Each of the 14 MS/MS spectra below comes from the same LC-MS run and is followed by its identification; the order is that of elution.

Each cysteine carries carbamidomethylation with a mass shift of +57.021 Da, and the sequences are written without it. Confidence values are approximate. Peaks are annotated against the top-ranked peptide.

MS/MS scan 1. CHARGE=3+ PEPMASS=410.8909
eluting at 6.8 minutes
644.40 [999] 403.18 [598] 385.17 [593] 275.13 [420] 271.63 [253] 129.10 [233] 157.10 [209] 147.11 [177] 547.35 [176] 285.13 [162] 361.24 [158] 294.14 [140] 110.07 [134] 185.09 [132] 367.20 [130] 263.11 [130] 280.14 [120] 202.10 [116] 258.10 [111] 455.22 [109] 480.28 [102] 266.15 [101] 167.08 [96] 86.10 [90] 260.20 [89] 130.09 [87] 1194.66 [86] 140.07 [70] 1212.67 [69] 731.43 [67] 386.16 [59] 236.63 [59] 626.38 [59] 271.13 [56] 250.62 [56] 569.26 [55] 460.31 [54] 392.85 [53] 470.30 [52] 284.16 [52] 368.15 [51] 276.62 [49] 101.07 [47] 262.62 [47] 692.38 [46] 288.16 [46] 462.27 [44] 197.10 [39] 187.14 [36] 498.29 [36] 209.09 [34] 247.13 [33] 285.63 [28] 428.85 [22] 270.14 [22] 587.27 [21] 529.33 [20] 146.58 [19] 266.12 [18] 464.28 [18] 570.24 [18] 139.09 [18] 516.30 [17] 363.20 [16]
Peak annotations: 147.11 -> y1, 260.20 -> y2, 361.24 -> y3, 460.31 -> y4, 547.35 -> y5, 644.40 -> y6, 731.43 -> y7, 275.13 -> b2, 403.18 -> b3, 202.10 -> b3(2+), 250.62 -> b4(2+), 587.27 -> b5, 294.14 -> b5(2+), 129.10 -> y1-18, 130.09 -> y1-17, 529.33 -> y5-18, 626.38 -> y6-18, 385.17 -> b3-18, 569.26 -> b5-18, 570.24 -> b5-17, 285.13 -> b5-18(2+), 285.63 -> b5-17(2+), 247.13 -> a2, 157.10 -> int PS-28, 167.08 -> int PS-18, 185.09 -> int PS, 266.12 -> int HQ, 266.15 -> int PSV-18, 270.14 -> int SVT-18, 284.16 -> int PSV, 288.16 -> int SVT, 498.29 -> int PSVTL, 86.10 -> imm L/I, 101.07 -> imm Q, 110.07 -> imm H
First choice: HHQPSPSVTLK [0.99]
Elemental formula: C54H87N17O16
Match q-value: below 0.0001
Taxon: Sordaria macrospora
Order not shown by the fragments: none

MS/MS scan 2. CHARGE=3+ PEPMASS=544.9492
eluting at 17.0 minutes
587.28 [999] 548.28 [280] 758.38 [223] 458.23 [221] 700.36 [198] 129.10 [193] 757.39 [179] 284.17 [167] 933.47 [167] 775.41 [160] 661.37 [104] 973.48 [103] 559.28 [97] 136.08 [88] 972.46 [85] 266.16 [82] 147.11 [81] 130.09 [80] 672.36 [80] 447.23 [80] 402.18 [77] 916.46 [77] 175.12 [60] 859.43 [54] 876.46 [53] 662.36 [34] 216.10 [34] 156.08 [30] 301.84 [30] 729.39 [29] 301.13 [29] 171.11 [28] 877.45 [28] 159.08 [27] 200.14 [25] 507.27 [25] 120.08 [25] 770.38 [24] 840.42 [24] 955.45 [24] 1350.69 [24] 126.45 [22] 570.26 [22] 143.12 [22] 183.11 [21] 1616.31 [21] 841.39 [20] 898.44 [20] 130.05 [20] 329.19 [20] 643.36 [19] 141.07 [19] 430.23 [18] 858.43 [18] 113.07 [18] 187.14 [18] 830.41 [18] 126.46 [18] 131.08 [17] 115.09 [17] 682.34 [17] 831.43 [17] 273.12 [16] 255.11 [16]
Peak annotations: 147.11 -> y1, 284.17 -> y2, 447.23 -> y3, 548.28 -> y4, 661.37 -> y5, 775.41 -> y6, 876.46 -> y7, 933.47 -> y8, 329.19 -> b3, 458.23 -> b4, 587.28 -> b5, 700.36 -> b6, 757.39 -> b7, 858.43 -> b8, 972.46 -> b9, 129.10 -> y1-18, 130.09 -> y1-17, 266.16 -> y2-18, 643.36 -> y5-18, 758.38 -> y6-17, 859.43 -> y7-17, 916.46 -> y8-17, 682.34 -> b6-18, 840.42 -> b8-18, 841.39 -> b8-17, 955.45 -> b9-17, 559.28 -> a5, 672.36 -> a6, 729.39 -> a7, 131.08 -> int GT-28, 141.07 -> int GT-18, 143.12 -> int LG-28, 159.08 -> int GT, 171.11 -> int LG, 216.10 -> int TN, 255.11 -> int GTN-18, 273.12 -> int GTN, 301.13 -> int YH, 402.18 -> int TYH, 136.08 -> imm Y
First choice: RATEELGTNITYHK [0.99]
Elemental formula: C70H113N21O24
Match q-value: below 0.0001
Taxon: Sordaria macrospora
Order not shown by the fragments: R1-T3

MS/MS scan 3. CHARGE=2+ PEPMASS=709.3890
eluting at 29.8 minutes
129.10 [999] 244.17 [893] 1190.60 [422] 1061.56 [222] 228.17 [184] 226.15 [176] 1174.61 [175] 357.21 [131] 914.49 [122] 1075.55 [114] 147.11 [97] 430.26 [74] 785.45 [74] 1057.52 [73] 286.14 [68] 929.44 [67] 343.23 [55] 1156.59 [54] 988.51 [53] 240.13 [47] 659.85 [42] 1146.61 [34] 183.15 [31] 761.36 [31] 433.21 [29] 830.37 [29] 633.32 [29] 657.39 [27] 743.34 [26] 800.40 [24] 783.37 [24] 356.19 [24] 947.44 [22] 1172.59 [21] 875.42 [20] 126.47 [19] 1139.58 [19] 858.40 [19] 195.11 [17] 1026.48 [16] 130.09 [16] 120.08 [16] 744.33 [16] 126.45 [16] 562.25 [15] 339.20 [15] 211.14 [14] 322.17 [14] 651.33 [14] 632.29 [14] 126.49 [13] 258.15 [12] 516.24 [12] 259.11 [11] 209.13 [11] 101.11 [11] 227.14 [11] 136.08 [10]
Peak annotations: 147.11 -> y1, 244.17 -> y2, 343.23 -> y3, 430.26 -> y4, 657.39 -> y6, 785.45 -> y7, 914.49 -> y8, 1061.56 -> y9, 1190.60 -> y10, 659.85 -> y11(2+), 228.17 -> b2, 357.21 -> b3, 633.32 -> b5, 875.42 -> b7, 988.51 -> b8, 1075.55 -> b9, 1174.61 -> b10, 129.10 -> y1-18, 130.09 -> y1-17, 226.15 -> y2-18, 227.14 -> y2-17, 1172.59 -> y10-18, 651.33 -> y11-17(2+), 211.14 -> b2-17, 339.20 -> b3-18, 858.40 -> b7-17, 1057.52 -> b9-18, 1156.59 -> b10-18, 1146.61 -> a10, 240.13 -> int KE-18, 258.15 -> int KE, 356.19 -> int QNL, 101.11 -> imm K, 120.08 -> imm F
First choice: VKEFEQNLSVPK [0.99]
Elemental formula: C64H104N16O20
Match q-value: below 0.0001
Taxon: Sordaria macrospora
Order not shown by the fragments: none

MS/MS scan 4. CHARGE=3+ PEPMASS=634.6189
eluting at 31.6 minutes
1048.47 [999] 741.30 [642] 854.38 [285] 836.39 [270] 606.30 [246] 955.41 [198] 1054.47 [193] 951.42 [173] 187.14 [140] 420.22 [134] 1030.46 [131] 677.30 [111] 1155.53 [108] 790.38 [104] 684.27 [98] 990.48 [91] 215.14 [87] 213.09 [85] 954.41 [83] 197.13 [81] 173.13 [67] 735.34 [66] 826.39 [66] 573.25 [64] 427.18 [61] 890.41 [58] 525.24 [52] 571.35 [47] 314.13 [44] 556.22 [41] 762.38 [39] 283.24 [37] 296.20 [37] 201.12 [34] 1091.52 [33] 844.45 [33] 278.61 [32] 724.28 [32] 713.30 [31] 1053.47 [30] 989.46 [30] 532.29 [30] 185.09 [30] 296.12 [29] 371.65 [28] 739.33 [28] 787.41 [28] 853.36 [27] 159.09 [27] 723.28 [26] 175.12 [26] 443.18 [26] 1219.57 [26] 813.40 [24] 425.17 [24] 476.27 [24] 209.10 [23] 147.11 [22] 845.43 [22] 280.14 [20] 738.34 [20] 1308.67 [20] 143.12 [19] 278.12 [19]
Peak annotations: 175.12 -> y1, 420.22 -> y4, 606.30 -> y5, 735.34 -> y6, 836.39 -> y7, 1048.47 -> y9, 738.34 -> y13(2+), 209.10 -> b2, 280.14 -> b3, 427.18 -> b4, 556.22 -> b5, 278.61 -> b5(2+), 684.27 -> b6, 741.30 -> b7, 854.38 -> b8, 1030.46 -> y9-18, 677.30 -> b7-64, 723.28 -> b7-18, 724.28 -> b7-17, 790.38 -> b8-64, 185.09 -> int PD-28, 213.09 -> int PD, 296.12 -> int PDT-18, 314.13 -> int PDT, 443.18 -> int PDTE, 159.09 -> imm W
First choice: HAAM(+15.99)EQGLPDTEWGSTR [0.99]
Elemental formula: C79H120N24O29S
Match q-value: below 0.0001
Taxon: Sordaria macrospora
Order not shown by the fragments: H1-A2, P9-D10, G14-T16

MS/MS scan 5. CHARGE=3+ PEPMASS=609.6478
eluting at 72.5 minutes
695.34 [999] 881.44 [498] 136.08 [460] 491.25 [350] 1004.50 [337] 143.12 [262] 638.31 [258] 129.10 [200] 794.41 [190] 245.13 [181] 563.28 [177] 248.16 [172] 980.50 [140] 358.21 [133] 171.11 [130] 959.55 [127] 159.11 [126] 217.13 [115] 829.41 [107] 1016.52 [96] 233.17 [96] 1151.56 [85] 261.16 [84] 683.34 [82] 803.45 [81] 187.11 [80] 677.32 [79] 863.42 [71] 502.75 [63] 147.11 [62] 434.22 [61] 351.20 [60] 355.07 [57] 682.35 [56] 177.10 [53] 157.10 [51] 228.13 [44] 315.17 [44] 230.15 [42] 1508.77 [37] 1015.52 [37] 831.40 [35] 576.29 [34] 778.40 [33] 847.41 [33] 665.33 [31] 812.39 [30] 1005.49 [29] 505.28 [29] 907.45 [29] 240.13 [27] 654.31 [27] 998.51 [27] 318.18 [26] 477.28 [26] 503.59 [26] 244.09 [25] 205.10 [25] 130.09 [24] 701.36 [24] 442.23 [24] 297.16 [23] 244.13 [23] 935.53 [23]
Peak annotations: 147.11 -> y1, 248.16 -> y2, 434.22 -> y4, 491.25 -> y5, 638.31 -> y6, 695.34 -> y7, 794.41 -> y8, 881.44 -> y9, 980.50 -> y10, 171.11 -> b2, 228.13 -> b3, 315.17 -> b4, 129.10 -> y1-18, 130.09 -> y1-17, 230.15 -> y2-18, 677.32 -> y7-18, 297.16 -> b4-18, 682.35 -> b8-18, 1015.52 -> b11-18, 143.12 -> a2, 157.10 -> int VG, 159.11 -> int VS-28, 177.10 -> int GF-28, 187.11 -> int VS, 205.10 -> int GF, 244.09 -> int GGE, 244.13 -> int SVG
First choice: GLGSLGNTFVSVGFGGETK [0.99]
Elemental formula: C81H127N21O27
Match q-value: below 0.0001
Order not shown by the fragments: G1-L2, L5-F9, G16-E17

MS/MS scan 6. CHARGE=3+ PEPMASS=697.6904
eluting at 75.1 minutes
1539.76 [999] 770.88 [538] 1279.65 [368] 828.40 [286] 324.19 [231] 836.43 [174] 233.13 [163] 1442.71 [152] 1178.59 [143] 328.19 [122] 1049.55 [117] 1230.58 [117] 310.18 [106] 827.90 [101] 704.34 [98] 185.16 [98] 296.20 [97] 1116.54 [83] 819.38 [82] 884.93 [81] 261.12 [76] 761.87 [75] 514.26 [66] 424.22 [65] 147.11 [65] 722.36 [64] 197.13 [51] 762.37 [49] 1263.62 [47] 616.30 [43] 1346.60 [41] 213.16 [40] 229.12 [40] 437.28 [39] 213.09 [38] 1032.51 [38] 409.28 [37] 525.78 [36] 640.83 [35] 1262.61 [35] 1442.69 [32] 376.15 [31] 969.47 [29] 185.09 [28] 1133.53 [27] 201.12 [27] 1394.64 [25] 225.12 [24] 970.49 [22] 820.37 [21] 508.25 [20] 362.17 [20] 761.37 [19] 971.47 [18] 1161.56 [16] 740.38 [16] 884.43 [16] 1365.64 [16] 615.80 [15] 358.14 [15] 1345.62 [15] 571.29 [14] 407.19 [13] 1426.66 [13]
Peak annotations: 147.11 -> y1, 310.18 -> y2, 424.22 -> y3, 571.29 -> y4, 836.43 -> y7, 1049.55 -> y9, 1178.59 -> y10, 1279.65 -> y11, 1442.71 -> y12, 1539.76 -> y13, 827.90 -> y14(2+), 884.43 -> y15(2+), 225.12 -> b2, 324.19 -> b3, 437.28 -> b4, 407.19 -> y3-17, 1161.56 -> y10-17, 1262.61 -> y11-17, 761.37 -> y13-18(2+), 761.87 -> y13-17(2+), 819.38 -> y14-17(2+), 197.13 -> a2, 296.20 -> a3, 409.28 -> a4, 185.09 -> int DP-28, 185.16 -> int IV-28, 201.12 -> int ID-28, 213.09 -> int DP, 213.16 -> int IV, 229.12 -> int ID, 233.13 -> int PY-28, 261.12 -> int PY, 328.19 -> int VID, 362.17 -> int PYT, 376.15 -> int DPY, 704.34 -> int PYTEGR
First choice: (-17.03)-QIVIDPYTEGRPPAFNYK [0.99]
Elemental formula: C98H143N23O28
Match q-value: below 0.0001
Taxon: Sordaria macrospora
Order not shown by the fragments: Q1-I2, G10-R11, P12-A14

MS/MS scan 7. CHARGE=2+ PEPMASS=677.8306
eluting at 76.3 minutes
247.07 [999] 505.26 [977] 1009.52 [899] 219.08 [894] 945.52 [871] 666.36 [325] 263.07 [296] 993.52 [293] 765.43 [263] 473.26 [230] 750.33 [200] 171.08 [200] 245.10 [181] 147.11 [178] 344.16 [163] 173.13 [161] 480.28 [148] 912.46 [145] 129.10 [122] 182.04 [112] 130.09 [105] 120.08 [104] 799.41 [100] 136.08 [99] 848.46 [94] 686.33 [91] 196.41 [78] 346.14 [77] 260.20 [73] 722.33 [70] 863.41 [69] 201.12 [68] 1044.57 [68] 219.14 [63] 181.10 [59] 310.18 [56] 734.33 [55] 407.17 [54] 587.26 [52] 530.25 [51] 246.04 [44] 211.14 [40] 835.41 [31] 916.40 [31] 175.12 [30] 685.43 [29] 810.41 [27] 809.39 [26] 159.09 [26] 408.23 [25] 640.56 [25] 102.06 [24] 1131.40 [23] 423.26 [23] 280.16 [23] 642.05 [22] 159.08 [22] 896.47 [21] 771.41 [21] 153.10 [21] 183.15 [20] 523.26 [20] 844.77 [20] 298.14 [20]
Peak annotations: 147.11 -> y1, 260.20 -> y2, 423.26 -> y3, 480.28 -> y4, 666.36 -> y5, 765.43 -> y6, 912.46 -> y7, 1009.52 -> y8, 505.26 -> y8(2+), 247.07 -> b2, 346.14 -> b3, 129.10 -> y1-18, 130.09 -> y1-17, 848.46 -> y7-64, 945.52 -> y8-64, 473.26 -> y8-64(2+), 219.08 -> a2, 245.10 -> int PM(+15.99), 344.16 -> int VPM(+15.99), 407.17 -> int WGY, 530.25 -> int PM(+15.99)VW, 587.26 -> int PM(+15.99)VWG, 750.33 -> int PM(+15.99)VWGY, 136.08 -> imm Y, 159.09 -> imm W
First choice: DMVPM(+15.99)VWGYIK [0.99]
Elemental formula: C63H95N13O16S2
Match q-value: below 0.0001
Taxon: Sordaria macrospora
Order not shown by the fragments: D1-M2

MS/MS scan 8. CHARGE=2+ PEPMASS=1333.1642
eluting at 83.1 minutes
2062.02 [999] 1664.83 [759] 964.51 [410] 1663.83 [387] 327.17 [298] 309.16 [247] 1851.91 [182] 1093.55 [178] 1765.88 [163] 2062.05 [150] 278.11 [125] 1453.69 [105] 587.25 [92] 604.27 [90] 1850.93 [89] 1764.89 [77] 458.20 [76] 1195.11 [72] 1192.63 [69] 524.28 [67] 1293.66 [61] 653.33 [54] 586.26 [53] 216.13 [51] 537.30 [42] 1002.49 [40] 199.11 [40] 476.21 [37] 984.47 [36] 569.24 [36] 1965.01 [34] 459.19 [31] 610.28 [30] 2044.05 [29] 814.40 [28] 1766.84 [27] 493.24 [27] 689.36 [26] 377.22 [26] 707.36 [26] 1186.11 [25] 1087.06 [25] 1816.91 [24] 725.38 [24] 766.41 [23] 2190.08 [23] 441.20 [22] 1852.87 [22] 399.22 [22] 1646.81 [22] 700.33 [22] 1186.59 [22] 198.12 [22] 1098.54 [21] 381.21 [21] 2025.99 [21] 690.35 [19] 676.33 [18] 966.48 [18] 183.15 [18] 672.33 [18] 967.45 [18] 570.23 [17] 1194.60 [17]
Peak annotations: 377.22 -> y3, 524.28 -> y4, 653.33 -> y5, 766.41 -> y6, 964.51 -> y8, 1093.55 -> y9, 1192.63 -> y10, 1293.66 -> y11, 1453.69 -> y12, 1663.83 -> y14, 1764.89 -> y15, 1851.91 -> y16, 1965.01 -> y17, 2062.05 -> y18, 2190.08 -> y19, 1194.60 -> y21(2+), 278.11 -> b2, 476.21 -> b4, 604.27 -> b5, 814.40 -> b7, 1002.49 -> b9, 1646.81 -> y14-17, 2044.05 -> y18-18, 1087.06 -> y19-17(2+), 1186.11 -> y21-17(2+), 458.20 -> b4-18, 459.19 -> b4-17, 586.26 -> b5-18, 587.25 -> b5-17, 984.47 -> b9-18, 199.11 -> int PT, 309.16 -> int PTQ-18, 327.17 -> int PTQ, 399.22 -> int PLST, 537.30 -> int PTQPL, 700.33 -> int PLCTVE, 1664.83 -> y14 isotope
First choice: YNPTQPLSTPLCTVEPTLEFTTR [0.99]
Elemental formula: C118H185N29O39S
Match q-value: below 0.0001
Taxon: Sordaria macrospora
Order not shown by the fragments: Y1-N2, P3-T4, P10-L11, P16-T17, T21-R23

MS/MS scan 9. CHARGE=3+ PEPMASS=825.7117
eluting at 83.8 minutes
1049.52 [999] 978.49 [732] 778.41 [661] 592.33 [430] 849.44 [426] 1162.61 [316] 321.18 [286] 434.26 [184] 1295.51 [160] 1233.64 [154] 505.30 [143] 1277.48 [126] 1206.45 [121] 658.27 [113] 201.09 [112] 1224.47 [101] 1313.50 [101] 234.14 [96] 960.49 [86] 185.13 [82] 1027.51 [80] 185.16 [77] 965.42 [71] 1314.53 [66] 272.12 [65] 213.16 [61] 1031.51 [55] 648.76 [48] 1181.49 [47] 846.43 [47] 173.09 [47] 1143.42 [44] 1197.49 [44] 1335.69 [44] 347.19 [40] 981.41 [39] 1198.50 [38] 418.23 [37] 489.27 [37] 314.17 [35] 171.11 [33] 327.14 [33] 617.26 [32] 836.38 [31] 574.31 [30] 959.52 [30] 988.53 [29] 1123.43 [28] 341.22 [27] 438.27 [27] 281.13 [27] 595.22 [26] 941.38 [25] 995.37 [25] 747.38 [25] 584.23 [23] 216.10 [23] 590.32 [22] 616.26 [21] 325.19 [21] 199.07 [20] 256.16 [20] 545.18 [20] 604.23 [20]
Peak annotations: 347.19 -> y3, 418.23 -> y4, 489.27 -> y5, 590.32 -> y6, 836.38 -> y8, 965.42 -> y9, 1181.49 -> y11, 213.16 -> b2, 341.22 -> b3, 846.43 -> b8, 959.52 -> b9, 185.16 -> a2
First choice: VLQSAFEALM(+15.99)STSEEDMTAAAEK [0.85]; other [0.15]
Elemental formula: C103H167N25O41S2
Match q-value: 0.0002
Taxon: Sordaria macrospora
Order not shown by the fragments: V1-L2, S4-A8, M10-T12, S13-E14, D16-M17, A21-K23

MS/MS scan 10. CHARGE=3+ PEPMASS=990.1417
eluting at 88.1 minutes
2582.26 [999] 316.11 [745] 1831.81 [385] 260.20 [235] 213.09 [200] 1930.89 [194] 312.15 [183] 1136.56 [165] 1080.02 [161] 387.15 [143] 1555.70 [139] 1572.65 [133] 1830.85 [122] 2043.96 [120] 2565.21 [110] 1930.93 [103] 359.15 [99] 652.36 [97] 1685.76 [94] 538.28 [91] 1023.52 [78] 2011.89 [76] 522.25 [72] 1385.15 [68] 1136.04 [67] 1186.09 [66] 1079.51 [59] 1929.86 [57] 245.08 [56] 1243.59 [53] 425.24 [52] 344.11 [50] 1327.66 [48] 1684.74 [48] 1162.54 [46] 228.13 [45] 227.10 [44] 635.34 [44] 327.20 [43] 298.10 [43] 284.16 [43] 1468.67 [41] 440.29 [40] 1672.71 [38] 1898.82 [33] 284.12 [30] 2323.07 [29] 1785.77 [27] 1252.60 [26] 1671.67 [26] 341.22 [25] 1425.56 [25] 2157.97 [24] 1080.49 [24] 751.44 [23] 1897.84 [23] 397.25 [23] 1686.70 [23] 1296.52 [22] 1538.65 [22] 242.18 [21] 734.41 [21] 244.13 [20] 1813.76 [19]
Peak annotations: 260.20 -> y2, 538.28 -> y4, 1023.52 -> y8, 1252.60 -> y10, 1468.67 -> y12, 1555.70 -> y13, 1684.74 -> y14, 1831.81 -> y15, 1930.89 -> y16, 2043.96 -> y17, 2157.97 -> y18, 1079.51 -> y18(2+), 1136.04 -> y19(2+), 2582.26 -> y22, 316.11 -> b3, 387.15 -> b4, 1830.85 -> b17, 242.18 -> y2-18, 2565.21 -> y22-17, 298.10 -> b3-18, 1813.76 -> b17-17, 359.15 -> a4, 213.09 -> int PD, 228.13 -> int LN, 284.12 -> int DAP, 312.15 -> int PDV, 341.22 -> int LNL, 425.24 -> int PDVL, 440.29 -> int VLNL, 652.36 -> int PDVLNL
First choice: AEDAPDVLNLVFESSENDRISEYDLK [0.99]
Elemental formula: C128H198N32O49
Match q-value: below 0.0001
Taxon: Sordaria macrospora
Order not shown by the fragments: A1-D3, P5-V7, S15-E16, R19-E22, Y23-D24, L25-K26

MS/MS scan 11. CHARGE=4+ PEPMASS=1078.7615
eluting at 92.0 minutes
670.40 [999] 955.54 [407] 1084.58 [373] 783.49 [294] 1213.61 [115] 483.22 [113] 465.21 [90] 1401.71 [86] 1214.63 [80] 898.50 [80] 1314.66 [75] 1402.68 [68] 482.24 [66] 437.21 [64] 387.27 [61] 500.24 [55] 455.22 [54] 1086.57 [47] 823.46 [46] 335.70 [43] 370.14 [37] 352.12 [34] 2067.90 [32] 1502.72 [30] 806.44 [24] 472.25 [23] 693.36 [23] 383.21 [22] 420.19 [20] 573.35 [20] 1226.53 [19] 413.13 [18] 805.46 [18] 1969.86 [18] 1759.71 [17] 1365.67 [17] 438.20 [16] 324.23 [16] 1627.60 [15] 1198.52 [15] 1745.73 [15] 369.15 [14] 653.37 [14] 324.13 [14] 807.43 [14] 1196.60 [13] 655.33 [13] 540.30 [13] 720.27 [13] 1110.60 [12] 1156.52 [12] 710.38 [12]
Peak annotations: 387.27 -> y3, 573.35 -> y4, 670.40 -> y5, 335.70 -> y5(2+), 783.49 -> y6, 898.50 -> y7, 955.54 -> y8, 1084.58 -> y9, 1213.61 -> y10, 1314.66 -> y11, 1401.71 -> y12, 1502.72 -> y13, 500.24 -> b6, 710.38 -> b8, 823.46 -> b9, 653.37 -> y5-17, 1196.60 -> y10-17, 369.15 -> b5-18, 370.14 -> b5-17, 482.24 -> b6-18, 483.22 -> b6-17, 693.36 -> b8-17, 805.46 -> b9-18, 806.44 -> b9-17, 472.25 -> a6, 324.13 -> int DAH, 324.23 -> int LPL, 383.21 -> int PWV, 540.30 -> int PLITD
First choice: ANGGSLPLITDDEESTADAHSWTVVDQTSTEEGDIPWVIR [0.90]
Elemental formula: C185H283N49O70
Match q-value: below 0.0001
Taxon: Sordaria macrospora
Order not shown by the fragments: A1-L6, P7-L8, T10-Q27, V38-R40

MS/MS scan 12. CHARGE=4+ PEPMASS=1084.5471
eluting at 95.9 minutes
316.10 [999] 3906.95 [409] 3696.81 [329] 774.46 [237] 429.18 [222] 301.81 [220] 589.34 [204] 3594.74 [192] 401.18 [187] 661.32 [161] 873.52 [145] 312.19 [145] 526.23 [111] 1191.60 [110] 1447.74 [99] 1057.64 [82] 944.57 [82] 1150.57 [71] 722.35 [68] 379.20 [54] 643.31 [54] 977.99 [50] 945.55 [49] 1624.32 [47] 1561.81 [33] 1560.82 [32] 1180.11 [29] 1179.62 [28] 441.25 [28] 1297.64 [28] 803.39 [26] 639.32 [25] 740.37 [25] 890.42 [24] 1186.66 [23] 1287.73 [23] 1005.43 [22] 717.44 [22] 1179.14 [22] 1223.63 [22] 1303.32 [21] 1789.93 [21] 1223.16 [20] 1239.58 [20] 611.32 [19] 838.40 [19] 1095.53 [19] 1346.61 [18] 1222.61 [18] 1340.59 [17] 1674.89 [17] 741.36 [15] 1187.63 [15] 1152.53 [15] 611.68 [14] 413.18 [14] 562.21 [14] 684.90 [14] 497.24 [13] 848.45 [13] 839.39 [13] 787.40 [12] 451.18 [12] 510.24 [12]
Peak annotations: 379.20 -> y3, 589.34 -> y5, 717.44 -> y6, 774.46 -> y7, 873.52 -> y8, 944.57 -> y9, 1057.64 -> y10, 1186.66 -> y11, 1287.73 -> y12, 1447.74 -> y13, 1560.82 -> y14, 1179.14 -> y21(2+), 3696.81 -> y33, 3906.95 -> y35, 316.10 -> b3, 429.18 -> b4, 526.23 -> b5, 639.32 -> b6, 740.37 -> b7, 722.35 -> b7-18, 1239.58 -> b12-18, 401.18 -> a4, 611.32 -> a6, 312.19 -> int PLT, 451.18 -> int TFSD, 562.21 -> int PADYD, 661.32 -> int PLTFSD, 1561.81 -> y14 isotope
First choice: (-17.03)-QGM(+15.99)LPLTFSDPADYDKLSPEDKVDILCTELAVGKPITMK [0.90]
Elemental formula: C192H308N44O63S3
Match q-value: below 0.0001
Taxon: Sordaria macrospora
Order not shown by the fragments: Q1-M3, F8-S18, P19-I25, P35-I36, T37-K39

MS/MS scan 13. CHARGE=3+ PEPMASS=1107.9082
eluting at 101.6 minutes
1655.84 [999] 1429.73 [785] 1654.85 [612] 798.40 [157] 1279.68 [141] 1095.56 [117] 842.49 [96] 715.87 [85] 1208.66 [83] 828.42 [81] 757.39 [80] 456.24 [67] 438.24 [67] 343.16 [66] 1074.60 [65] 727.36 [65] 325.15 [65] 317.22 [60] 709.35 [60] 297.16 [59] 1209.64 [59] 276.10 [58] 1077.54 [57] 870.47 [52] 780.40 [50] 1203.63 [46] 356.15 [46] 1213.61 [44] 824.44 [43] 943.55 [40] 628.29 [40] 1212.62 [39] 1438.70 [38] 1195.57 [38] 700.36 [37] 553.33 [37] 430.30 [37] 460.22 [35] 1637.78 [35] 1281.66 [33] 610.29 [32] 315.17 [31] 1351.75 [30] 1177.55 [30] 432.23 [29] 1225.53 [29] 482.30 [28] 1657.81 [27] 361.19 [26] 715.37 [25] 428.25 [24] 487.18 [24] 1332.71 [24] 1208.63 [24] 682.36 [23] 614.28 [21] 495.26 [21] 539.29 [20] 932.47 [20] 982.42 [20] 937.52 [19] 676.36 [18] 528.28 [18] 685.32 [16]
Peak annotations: 317.22 -> y3, 430.30 -> y4, 943.55 -> y9, 1074.60 -> y10, 1203.63 -> y11, 1429.73 -> y13, 715.37 -> y13(2+), 1654.85 -> y15, 343.16 -> b4, 456.24 -> b5, 628.29 -> b7, 727.36 -> b8, 798.40 -> b9, 1095.56 -> b12, 1208.66 -> b13, 1279.68 -> b14, 325.15 -> b4-18, 438.24 -> b5-18, 495.26 -> b6-18, 610.29 -> b7-18, 709.35 -> b8-18, 780.40 -> b9-18, 1077.54 -> b12-18, 1332.71 -> b15-18, 315.17 -> a4, 428.25 -> a5, 276.10 -> int AM(+15.99)G, 356.15 -> int PEE, 482.30 -> int PTVLA, 487.18 -> int PEEM, 553.33 -> int PTVLAA, 1655.84 -> y15 isotope
First choice: EGGVLGDVAPTVLAAM(+15.99)GLPQPEEMTGQNLLVKA [0.90]
Elemental formula: C144H241N37O48S2
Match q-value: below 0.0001
Taxon: Sordaria macrospora
Order not shown by the fragments: E1-V4, G6-D7, P10-V12, A15-L18, P19-Q20, P21-E22, T25-L29, V31-A33

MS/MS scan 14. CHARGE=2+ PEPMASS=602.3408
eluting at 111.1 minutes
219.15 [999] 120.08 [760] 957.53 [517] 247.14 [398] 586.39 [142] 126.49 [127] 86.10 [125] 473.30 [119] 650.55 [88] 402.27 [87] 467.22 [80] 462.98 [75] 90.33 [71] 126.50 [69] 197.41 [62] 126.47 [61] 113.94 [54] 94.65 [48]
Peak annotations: 402.27 -> y4, 473.30 -> y5, 586.39 -> y6, 957.53 -> y9, 247.14 -> b2, 219.15 -> a2, 86.10 -> imm L/I, 120.08 -> imm F
First choice: FVENQLAALAK [0.90]
Elemental formula: C55H90N14O16
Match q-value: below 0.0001
Taxon: Sordaria macrospora
Order not shown by the fragments: F1-V2, E3-Q5, A8-K11

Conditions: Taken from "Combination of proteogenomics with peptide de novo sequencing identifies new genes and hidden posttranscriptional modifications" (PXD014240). Organism(s): Sordaria macrospora. Cleaved with trypsin.